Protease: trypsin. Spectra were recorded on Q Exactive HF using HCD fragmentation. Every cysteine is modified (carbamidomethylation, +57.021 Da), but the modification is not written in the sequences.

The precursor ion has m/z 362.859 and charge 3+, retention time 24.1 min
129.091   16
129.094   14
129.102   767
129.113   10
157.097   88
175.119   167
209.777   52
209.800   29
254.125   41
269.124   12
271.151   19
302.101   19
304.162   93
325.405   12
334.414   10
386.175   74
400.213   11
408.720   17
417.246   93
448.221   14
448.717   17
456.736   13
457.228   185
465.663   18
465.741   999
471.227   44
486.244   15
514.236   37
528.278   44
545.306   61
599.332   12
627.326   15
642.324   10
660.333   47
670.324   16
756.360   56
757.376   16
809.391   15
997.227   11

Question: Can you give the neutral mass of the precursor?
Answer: 1085.555 Da, i.e. (m/z − 1.00728) × 3.

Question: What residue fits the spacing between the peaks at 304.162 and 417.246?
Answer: Taking the difference yields 113.084, in agreement with leucine or isoleucine (L/I), residue mass 113.084.

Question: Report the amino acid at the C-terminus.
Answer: Arginine, symbol R.

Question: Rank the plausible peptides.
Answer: GVNRDQIER (prob. 99%)

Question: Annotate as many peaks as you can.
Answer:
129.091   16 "?"
129.094   14 "?"
129.102   767 "a2"
129.113   10 "imm R"
157.097   88 "b2"
175.119   167 "y1"
209.777   52 "?"
209.800   29 "?"
254.125   41 "?"
269.124   12 "?"
271.151   19 "internal-NR"
302.101   19 "?"
304.162   93 "y2"
325.405   12 "?"
334.414   10 "?"
386.175   74 "internal-NRD"
400.213   11 "?"
408.720   17 "y6^2+"
417.246   93 "y3"
448.221   14 "b8-NH3^2+"
448.717   17 "?"
456.736   13 "b8^2+"
457.228   185 "y7-NH3^2+"
465.663   18 "?"
465.741   999 "y7^2+"
471.227   44 "?"
486.244   15 "?"
514.236   37 "internal-NRDQ"
528.278   44 "y4-NH3"
545.306   61 "y4"
599.332   12 "?"
627.326   15 "?"
642.324   10 "y5-H2O"
660.333   47 "y5"
670.324   16 "b6"
756.360   56 "?"
757.376   16 "?"
809.391   15 "?"
997.227   11 "?"